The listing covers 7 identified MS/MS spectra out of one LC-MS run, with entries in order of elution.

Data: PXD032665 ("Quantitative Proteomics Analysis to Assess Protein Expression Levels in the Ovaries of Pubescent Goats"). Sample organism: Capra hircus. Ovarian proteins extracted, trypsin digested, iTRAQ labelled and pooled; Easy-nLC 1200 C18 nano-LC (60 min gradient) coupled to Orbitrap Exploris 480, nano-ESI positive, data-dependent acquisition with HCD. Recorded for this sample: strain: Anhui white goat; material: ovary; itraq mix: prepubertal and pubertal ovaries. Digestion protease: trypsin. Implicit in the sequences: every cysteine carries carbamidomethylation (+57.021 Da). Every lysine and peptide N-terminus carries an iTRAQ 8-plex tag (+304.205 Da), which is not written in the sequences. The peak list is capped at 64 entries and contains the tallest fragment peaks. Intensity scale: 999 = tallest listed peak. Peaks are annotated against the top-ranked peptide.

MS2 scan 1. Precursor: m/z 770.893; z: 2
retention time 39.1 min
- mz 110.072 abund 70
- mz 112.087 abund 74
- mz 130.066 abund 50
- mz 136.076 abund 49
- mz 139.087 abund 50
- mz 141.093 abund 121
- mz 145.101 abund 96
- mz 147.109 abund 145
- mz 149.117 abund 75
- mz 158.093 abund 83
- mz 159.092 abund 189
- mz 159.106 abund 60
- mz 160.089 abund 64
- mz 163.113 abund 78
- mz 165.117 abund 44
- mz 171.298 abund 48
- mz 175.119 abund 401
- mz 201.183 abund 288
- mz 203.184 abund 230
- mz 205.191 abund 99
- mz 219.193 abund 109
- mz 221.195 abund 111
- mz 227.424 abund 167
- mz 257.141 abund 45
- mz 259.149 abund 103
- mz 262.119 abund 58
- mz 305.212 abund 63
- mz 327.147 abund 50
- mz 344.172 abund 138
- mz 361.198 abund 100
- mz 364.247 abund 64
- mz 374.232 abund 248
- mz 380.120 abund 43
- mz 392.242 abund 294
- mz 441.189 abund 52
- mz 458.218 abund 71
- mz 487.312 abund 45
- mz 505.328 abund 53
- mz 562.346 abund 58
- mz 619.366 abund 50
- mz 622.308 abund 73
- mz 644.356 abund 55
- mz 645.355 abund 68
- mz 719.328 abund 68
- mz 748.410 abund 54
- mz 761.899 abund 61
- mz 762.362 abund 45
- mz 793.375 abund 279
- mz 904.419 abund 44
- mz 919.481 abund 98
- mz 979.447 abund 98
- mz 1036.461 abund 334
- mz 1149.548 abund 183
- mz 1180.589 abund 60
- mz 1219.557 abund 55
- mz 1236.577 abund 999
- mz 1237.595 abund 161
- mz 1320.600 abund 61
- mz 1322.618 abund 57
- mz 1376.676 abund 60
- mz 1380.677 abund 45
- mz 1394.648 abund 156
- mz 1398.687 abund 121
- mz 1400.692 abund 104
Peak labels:
y(1)	175.12
y(2)	361.20
y(4)	622.31
y(6)	793.38
y(8)	979.45
y(9)	1036.46
y(10)	1149.55
b(1)	392.24
b(2)	505.33
b(3)	562.35
b(4)	619.37
b(5)	748.41
b(7)	919.48
b(9)	1180.59
y(1)-NH3	158.09
y(2)-NH3	344.17
y(3)-NH3	458.22
y(5)-NH3	719.33
y(7)-H2O	904.42
b(2)-H2O	487.31
a(1)	364.25
precursor-H2O++	761.90
immonium R-NH3	112.09
immonium W	159.09
intact tag	305.21
Possible sequences:
1. SLGGEGNFNWR	0.99
Modified residues: only the fixed ones | Bond coverage: 8 of 10 | Order not shown by the fragments: G6-N7, F8-N9

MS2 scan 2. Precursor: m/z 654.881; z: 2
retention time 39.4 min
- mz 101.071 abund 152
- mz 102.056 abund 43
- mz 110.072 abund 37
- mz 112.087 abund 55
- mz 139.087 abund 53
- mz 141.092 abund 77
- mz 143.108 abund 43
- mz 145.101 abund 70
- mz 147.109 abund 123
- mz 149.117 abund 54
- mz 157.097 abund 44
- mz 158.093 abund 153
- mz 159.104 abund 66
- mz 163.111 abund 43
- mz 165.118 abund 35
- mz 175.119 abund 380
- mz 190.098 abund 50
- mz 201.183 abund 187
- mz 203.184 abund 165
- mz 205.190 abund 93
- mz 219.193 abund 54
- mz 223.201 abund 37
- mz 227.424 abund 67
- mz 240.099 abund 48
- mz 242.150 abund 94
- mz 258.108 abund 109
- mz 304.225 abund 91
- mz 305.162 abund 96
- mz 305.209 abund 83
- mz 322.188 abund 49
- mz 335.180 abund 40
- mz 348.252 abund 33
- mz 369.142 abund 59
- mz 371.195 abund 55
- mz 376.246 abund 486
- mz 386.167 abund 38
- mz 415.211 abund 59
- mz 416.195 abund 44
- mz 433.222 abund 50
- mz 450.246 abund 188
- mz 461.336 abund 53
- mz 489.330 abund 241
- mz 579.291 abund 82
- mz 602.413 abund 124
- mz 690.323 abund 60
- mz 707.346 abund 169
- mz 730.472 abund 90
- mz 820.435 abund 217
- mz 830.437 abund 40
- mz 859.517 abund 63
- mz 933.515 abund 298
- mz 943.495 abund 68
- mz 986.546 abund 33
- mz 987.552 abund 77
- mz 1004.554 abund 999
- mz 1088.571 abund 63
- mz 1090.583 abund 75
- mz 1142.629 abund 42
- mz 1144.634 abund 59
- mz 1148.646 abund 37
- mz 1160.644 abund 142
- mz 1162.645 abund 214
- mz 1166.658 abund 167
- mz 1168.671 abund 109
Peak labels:
y(1)	175.12
y(2)	322.19
y(3)	450.25
y(4)	579.29
y(5)	707.35
y(6)	820.44
y(7)	933.52
b(1)	376.25
b(2)	489.33
b(3)	602.41
b(4)	730.47
b(5)	859.52
y(1)-NH3	158.09
y(2)-NH3	305.16
y(3)-NH3	433.22
y(5)-NH3	690.32
a(1)	348.25
a(2)	461.34
LQE internal	371.20
QEQ internal	386.17
immonium Q	101.07
immonium E	102.06
immonium R-NH3	112.09
Possible sequences:
1. ALLQEQFR	0.99
Modified residues: only the fixed ones | Bond coverage: 7 of 7 | Order not shown by the fragments: none

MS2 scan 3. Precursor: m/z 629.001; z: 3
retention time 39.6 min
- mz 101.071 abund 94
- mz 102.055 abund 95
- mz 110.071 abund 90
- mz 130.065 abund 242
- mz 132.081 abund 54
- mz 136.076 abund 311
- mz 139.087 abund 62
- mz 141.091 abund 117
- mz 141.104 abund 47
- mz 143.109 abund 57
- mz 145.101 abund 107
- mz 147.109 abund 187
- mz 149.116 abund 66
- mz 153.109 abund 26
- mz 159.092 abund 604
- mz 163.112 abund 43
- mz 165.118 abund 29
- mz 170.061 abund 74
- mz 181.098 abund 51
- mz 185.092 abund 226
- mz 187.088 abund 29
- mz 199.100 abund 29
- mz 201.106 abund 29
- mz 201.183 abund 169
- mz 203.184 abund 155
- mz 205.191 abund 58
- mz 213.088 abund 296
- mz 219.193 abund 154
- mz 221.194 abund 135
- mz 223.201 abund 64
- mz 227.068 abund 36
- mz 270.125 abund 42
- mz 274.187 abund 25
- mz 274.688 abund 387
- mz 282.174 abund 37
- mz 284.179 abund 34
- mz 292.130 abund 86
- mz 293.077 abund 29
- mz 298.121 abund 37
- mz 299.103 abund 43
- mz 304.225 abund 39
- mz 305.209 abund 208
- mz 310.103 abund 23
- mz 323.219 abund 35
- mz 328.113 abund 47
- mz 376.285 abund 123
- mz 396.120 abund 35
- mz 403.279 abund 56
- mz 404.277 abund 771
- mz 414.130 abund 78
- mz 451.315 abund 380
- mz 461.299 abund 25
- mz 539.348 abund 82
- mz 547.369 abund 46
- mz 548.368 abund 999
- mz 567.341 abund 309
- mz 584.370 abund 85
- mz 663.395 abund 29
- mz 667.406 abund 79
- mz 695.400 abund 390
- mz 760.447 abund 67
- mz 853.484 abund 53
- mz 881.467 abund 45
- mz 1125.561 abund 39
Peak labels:
y(1)	451.32
y(2)	548.37
y(2)++	274.69
y(3)	663.40
y(4)	760.45
b(1)	404.28
b(2)	567.34
b(3)	695.40
a(1)	376.29
a(2)	539.35
a(3)	667.41
DP-CO internal	185.09
DP internal	213.09
YQ internal	292.13
DPD internal	328.11
immonium Q	101.07
immonium E	102.06
immonium Y	136.08
immonium W	159.09
intact tag	305.21
Possible sequences:
1. VYQWEDPDPK	0.99
Modified residues: only the fixed ones | Bond coverage: 7 of 9 | Order not shown by the fragments: W4-D6

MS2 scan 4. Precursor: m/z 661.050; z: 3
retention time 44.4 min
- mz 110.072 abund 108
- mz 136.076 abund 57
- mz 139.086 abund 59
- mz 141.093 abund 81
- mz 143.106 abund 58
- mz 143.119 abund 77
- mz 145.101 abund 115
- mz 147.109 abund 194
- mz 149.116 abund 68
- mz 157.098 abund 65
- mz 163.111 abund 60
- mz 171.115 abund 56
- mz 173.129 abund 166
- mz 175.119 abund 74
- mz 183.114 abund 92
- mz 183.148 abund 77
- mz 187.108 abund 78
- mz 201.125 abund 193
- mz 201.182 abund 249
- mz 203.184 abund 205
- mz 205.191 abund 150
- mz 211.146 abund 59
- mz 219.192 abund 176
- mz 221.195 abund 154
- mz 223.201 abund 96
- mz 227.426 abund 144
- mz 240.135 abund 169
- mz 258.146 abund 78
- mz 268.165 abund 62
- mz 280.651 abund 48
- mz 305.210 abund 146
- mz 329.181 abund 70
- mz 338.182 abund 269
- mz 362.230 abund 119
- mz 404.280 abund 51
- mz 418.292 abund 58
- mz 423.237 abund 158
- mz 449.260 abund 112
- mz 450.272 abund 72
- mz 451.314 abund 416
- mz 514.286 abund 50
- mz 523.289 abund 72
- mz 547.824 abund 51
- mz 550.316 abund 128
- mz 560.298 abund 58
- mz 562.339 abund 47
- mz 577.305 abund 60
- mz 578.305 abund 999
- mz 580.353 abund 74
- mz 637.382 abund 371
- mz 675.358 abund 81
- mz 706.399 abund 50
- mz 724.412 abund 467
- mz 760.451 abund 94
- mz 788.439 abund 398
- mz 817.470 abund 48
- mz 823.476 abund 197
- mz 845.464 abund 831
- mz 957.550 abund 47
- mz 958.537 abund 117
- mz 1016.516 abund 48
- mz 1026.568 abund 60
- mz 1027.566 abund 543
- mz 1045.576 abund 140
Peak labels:
y(1)	451.31
y(2)	580.35
y(3)	637.38
y(4)	724.41
y(5)	823.48
b(1)	362.23
b(2)	449.26
b(3)	578.31
b(4)	675.36
b(5)	788.44
b(6)	845.46
b(7)	958.54
b(8)	1045.58
y(2)-H2O	562.34
y(4)-H2O	706.40
b(3)-H2O	560.30
b(8)-H2O	1027.57
a(3)	550.32
a(6)	817.47
VS internal	187.11
PLG internal	268.17
intact tag	305.21
Possible sequences:
1. GSEPLGISIVSGEK	0.99
Modified residues: only the fixed ones | Bond coverage: 13 of 13 | Order not shown by the fragments: none

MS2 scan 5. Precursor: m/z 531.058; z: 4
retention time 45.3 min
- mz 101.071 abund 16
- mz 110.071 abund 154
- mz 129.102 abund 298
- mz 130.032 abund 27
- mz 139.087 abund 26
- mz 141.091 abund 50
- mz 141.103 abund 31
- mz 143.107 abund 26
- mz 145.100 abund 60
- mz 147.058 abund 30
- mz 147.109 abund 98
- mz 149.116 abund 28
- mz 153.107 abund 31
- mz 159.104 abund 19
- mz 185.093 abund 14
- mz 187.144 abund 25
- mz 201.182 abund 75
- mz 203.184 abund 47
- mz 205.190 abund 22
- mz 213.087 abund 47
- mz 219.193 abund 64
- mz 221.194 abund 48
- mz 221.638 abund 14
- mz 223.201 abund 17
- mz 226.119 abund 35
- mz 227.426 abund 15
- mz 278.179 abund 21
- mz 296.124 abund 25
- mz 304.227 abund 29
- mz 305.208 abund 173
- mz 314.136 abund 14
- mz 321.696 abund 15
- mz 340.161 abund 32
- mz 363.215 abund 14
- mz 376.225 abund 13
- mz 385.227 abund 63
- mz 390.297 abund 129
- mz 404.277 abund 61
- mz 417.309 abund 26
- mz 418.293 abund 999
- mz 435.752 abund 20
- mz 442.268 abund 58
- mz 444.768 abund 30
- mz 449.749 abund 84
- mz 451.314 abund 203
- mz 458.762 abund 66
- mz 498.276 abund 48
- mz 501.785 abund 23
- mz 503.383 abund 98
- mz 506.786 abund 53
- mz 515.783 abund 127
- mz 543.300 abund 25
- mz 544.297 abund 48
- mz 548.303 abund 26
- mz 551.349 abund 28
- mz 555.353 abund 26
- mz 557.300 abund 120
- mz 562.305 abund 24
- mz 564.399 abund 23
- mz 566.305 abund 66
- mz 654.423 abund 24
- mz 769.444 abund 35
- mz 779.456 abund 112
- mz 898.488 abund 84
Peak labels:
y(1)	451.31
y(2)	564.40
b(1)	404.28
b(2)	551.35
b(4)	779.46
b(5)++	458.76
b(6)++	515.78
b(7)++	566.31
b(5)-H2O++	449.75
b(7)-H2O++	557.30
immonium H	110.07
intact tag	305.21
Possible sequences:
1. VFLDHNTLPDTLK	0.99
Modified residues: only the fixed ones | Bond coverage: 8 of 12 | Order not shown by the fragments: L3-D4, L8-T11

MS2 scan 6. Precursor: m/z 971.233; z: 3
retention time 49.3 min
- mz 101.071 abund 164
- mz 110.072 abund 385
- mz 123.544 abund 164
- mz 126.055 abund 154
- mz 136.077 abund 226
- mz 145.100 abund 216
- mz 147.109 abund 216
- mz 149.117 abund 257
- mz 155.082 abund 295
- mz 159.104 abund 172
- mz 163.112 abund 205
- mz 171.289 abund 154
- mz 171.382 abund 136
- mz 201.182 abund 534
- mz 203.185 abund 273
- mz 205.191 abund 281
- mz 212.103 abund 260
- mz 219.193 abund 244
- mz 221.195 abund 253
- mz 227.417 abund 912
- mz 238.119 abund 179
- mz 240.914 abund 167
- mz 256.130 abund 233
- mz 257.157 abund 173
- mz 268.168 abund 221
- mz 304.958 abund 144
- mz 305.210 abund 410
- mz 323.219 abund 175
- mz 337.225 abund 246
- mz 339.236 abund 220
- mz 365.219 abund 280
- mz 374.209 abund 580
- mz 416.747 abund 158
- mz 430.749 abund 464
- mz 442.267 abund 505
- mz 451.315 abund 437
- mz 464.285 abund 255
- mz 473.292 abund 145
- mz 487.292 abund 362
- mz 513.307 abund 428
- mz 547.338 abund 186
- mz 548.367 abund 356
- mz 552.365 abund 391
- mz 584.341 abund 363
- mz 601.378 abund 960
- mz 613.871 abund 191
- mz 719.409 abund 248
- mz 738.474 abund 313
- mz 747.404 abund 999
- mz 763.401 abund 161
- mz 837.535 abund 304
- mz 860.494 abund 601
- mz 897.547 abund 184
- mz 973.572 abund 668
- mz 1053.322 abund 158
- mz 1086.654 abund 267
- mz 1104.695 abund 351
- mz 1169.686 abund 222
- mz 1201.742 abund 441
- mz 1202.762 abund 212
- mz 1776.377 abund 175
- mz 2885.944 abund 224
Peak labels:
y(1)	451.32
y(2)	552.37
y(4)	738.47
y(5)	837.54
y(8)	1104.70
y(9)	1201.74
y(9)++	601.38
b(1)	442.27
b(2)	513.31
b(2)++	257.16
b(3)	584.34
b(4)	747.40
b(4)++	374.21
b(5)	860.49
b(5)++	430.75
b(6)	973.57
b(6)++	487.29
b(7)	1086.65
y(2)-NH3++	268.17
b(8)-H2O	1169.69
b(9)-H2O++	613.87
a(4)	719.41
GP internal	155.08
PN internal	212.10
TGP-H2O internal	238.12
TGP internal	256.13
PPGL internal	365.22
PPGLV internal	464.29
immonium H	110.07
immonium Y	136.08
intact tag	305.21
Possible sequences:
1. HAAYILLTGPASPNPPGLVSVTK	0.99
Modified residues: only the fixed ones | Bond coverage: 13 of 22 | Order not shown by the fragments: T8-N14, P16-L18, S20-V21

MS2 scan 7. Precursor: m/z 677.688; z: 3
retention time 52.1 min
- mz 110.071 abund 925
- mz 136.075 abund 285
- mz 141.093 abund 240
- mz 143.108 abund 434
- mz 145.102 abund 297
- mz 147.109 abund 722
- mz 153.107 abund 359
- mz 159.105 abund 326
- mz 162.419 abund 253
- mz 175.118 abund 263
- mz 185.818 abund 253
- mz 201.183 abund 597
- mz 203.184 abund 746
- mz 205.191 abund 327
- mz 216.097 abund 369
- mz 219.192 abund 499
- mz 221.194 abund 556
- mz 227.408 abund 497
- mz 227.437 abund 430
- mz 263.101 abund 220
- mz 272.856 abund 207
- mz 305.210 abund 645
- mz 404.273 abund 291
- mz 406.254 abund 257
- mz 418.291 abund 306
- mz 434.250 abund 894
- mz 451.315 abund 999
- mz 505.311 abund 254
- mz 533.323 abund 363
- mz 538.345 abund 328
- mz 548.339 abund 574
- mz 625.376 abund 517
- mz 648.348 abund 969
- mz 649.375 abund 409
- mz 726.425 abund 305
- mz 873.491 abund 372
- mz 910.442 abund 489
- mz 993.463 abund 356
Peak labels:
y(1)	451.32
y(2)	538.35
y(3)	625.38
y(4)	726.43
y(5)	873.49
b(1)	434.25
b(2)	533.32
b(3)	648.35
b(5)	910.44
a(1)	406.25
intact tag	305.21
Possible sequences:
1. EVDFDTFFTSSK	0.99
Modified residues: only the fixed ones | Bond coverage: 9 of 11 | Order not shown by the fragments: F4-D5, T6-F7